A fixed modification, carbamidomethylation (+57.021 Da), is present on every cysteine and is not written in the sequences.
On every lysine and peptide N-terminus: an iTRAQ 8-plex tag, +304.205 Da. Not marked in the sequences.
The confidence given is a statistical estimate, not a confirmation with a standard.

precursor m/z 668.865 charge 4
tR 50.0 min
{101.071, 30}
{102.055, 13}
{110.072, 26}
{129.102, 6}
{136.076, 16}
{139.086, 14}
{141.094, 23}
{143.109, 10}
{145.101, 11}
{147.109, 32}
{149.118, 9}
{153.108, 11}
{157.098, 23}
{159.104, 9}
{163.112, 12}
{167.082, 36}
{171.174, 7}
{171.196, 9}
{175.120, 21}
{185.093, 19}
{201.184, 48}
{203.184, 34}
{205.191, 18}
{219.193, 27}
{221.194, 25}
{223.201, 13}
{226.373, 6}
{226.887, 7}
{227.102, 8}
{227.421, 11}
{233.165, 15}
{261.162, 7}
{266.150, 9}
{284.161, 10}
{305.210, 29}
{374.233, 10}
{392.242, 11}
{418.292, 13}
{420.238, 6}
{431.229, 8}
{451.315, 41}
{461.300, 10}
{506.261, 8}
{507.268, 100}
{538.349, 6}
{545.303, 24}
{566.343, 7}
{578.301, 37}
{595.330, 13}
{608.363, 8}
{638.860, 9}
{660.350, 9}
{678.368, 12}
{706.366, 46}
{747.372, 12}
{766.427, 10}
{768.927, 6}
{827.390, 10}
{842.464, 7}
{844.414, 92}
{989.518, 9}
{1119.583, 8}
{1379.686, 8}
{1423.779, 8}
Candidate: SDAQPSVFLFKPSDEQLR, 0.99
Modifications: only the fixed ones
Share of listed intensity explained: 44%
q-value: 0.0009
Protein match: Ig-like domain-containing protein (A0A8C2NQS3)
Fragment matches:
- 175.120: y1
- 545.303: y4
- 747.372: y6
- 844.414: y7
- 638.860: y8(2+)
- 1423.779: y9
- 768.927: y10(2+)
- 842.464: y11(2+)
- 392.242: b1
- 507.268: b2
- 578.301: b3
- 706.366: b4
- 989.518: b7
- 827.390: y7-NH3
- 1119.583: b8-NH3
- 678.368: a4
- 266.150: internal PSV-H2O
- 284.161: internal PSV
- 431.229: internal PSVF
- 101.071: immonium Q
- 102.055: immonium E
- 305.210: cleaved tag

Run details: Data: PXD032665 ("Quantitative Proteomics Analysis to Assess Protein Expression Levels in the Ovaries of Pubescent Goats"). Species of origin: Capra hircus. Recorded for this sample: strain: Anhui white goat; material: ovary; itraq mix: prepubertal and pubertal ovaries. Peptides were generated by digestion with trypsin. MS/MS acquired on Q Exactive HF.